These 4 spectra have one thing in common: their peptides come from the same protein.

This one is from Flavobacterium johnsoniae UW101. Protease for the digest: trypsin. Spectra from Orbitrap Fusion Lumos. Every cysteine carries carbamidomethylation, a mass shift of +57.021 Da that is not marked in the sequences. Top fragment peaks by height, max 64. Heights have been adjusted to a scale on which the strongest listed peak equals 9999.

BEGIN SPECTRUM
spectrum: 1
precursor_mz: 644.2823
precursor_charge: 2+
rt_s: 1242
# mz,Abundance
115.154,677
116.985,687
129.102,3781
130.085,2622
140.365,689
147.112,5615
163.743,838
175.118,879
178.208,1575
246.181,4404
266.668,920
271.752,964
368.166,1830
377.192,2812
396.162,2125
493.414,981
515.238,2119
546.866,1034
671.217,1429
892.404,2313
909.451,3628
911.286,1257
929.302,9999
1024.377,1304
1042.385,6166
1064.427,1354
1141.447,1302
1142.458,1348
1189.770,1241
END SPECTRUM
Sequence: SGGGHCDEEIVK
Probability correct: 99%
Fragment assignments: 147.112 y1; 246.181 y2; 892.404 y7; 515.238 y8(2+); 396.162 b5; 671.217 b7; 929.302 b9; 1042.385 b10; 1141.447 b11; 129.102 y1-H2O; 130.085 y1-NH3; 911.286 b9-H2O; 1024.377 b10-H2O; 368.166 a5; 1142.458 b11 isotope

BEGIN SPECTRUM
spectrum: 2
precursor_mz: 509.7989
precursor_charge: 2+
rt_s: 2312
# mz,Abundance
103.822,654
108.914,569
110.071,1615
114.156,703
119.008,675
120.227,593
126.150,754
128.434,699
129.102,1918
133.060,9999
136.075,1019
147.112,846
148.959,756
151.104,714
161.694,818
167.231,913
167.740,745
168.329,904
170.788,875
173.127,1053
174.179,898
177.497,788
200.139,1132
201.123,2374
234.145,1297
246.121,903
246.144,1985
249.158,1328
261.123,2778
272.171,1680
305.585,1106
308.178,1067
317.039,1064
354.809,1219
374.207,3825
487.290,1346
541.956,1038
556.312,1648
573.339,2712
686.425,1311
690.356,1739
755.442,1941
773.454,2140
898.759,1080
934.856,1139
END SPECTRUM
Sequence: KAPYILSLN
Probability correct: 99%
Fragment assignments: 133.060 y1; 246.144 y2; 200.139 b2; 573.339 b5; 686.425 b6; 773.454 b7; 556.312 b5-NH3; 755.442 b7-H2O; 374.207 int. PYI; 487.290 int. PYIL; 136.075 immonium Y

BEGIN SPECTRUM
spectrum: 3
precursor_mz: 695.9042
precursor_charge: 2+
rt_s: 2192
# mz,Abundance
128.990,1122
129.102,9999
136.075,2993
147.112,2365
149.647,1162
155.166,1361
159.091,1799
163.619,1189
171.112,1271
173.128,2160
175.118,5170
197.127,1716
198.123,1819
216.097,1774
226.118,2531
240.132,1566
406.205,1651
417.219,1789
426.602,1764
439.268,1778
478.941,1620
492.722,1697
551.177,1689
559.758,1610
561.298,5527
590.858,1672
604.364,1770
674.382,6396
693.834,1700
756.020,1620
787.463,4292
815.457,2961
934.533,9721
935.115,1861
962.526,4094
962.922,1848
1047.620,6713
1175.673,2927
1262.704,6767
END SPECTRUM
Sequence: KSQLFLISEAVR
Probability correct: 99%
Fragment assignments: 175.118 y1; 561.298 y5; 674.382 y6; 787.463 y7; 934.533 y8; 1047.620 y9; 1175.673 y10; 1262.704 y11; 198.123 b2-H2O; 439.268 b4-H2O; 171.112 int. AV; 216.097 int. SQ

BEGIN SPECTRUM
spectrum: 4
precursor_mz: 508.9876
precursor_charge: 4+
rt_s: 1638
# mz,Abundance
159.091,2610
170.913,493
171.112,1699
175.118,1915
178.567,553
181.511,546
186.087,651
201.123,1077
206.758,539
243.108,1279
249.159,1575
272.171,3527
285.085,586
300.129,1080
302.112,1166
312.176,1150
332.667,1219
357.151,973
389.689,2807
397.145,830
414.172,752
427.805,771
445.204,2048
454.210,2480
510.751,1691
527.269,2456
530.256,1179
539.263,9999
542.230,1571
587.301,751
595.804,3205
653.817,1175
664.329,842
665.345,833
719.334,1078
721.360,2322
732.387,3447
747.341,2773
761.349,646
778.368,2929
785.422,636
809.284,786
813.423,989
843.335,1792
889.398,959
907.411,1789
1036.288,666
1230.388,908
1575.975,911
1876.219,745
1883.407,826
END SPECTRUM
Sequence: NQNGQWDLGLEGGHSQHR
Probability correct: 99%
Fragment assignments: 175.118 y1; 312.176 y2; 527.269 y4; 664.329 y5; 332.667 y5(2+); 778.368 y7; 389.689 y7(2+); 907.411 y8; 454.210 y8(2+); 510.751 y9(2+); 539.263 y10(2+); 595.804 y11(2+); 243.108 b2; 357.151 b3; 414.172 b4; 542.230 b5; 843.335 b7; 761.349 y7-NH3; 889.398 y8-H2O; 445.204 y8-H2O(2+); 530.256 y10-H2O(2+); 397.145 b4-NH3; 171.112 int. LG; 186.087 int. GQ; 300.129 int. QNG; 302.112 int. WD; 159.091 immonium W

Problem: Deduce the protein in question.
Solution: L-aspartate oxidase (Fjoh_4056, A5FCK2).

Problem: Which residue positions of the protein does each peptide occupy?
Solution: SGGGHCDEEIVK (72-83), NQNGQWDLGLEGGHSQHR (106-123), KSQLFLISEAVR (245-256), KAPYILSLN (499-507).

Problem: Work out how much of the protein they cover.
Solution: Sequence coverage: 51/507 residues, 10%.